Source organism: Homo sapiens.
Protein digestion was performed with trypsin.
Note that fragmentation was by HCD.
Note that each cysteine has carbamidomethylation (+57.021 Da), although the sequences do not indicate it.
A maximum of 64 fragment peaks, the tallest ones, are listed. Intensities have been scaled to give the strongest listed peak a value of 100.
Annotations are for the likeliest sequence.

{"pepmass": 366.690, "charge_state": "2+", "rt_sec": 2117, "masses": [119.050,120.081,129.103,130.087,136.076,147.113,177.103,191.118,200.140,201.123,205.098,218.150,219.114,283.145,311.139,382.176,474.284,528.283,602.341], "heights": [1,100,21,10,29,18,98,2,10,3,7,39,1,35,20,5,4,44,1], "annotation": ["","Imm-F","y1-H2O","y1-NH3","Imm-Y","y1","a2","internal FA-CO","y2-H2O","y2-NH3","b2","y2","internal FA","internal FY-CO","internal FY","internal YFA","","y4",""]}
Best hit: GFYFAK
Confidence: good
Explained intensity: 99%
Residues whose order the peaks leave open: G1-F2, Y3-F4